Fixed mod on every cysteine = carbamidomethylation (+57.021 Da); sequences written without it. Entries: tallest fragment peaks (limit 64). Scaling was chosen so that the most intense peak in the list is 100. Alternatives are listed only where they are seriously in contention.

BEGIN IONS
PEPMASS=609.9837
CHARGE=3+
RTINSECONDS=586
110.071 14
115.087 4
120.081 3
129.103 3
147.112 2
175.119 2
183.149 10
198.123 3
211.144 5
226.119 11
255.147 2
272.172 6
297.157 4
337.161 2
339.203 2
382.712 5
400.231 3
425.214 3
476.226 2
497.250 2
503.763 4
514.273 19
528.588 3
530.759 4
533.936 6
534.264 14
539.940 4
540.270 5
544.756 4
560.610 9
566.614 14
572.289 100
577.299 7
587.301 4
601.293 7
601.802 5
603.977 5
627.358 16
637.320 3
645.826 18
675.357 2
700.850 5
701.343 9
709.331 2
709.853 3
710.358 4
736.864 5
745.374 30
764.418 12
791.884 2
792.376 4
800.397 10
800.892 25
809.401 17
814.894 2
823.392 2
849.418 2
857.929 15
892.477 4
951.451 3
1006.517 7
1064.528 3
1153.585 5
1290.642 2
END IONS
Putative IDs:
1) LPQAQHFNQHINQPR 99%
Monoisotopic mass: 1826.9288 Da; Explained intensity: 79%; Bonds covered: 14 of 14; Precursor neutral mass: 1826.929 Da
Fragment ions:
572.289: y14(3+)
745.374: y12(2+)
800.892: y13-17(2+)
514.273: y4
645.826: y10(2+)
809.401: y13(2+)
627.358: y5
857.929: y14(2+)
110.071: imm H
764.418: y6
226.119: PQ internal
183.149: a2
701.343: y11-17(2+)
577.299: y9(2+)
601.293: b10(2+)
1006.517: y8
272.172: y2
211.144: b2
1153.585: y9
382.712: y6(2+)
540.270: y13(3+) 13C
603.977: p-18(3+)
736.864: y12-17(2+)
539.940: y13(3+)
297.157: PQA internal
710.358: y11(2+) 13C
892.477: y7
503.763: y8(2+)
198.123: PQ-28 internal
400.231: y3
1064.528: b9
709.853: y11(2+)
120.081: imm F
425.214: PQAQ internal
497.250: y4-17
255.147: y2-17
1290.642: y10
849.418: y14-17(2+)
339.203: b3
175.119: y1
675.357: b6
337.161: AQH internal

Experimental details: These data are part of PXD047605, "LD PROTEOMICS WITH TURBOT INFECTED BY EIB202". The sample was taken from Scophthalmus maximus. Sample conditions: material: liver lipid droplets; time: 48 hours post-injection; treatment: PBS injection (control). Digestion was done with trypsin. Spectra were acquired by HCD fragmentation; the instrument was Q Exactive HF.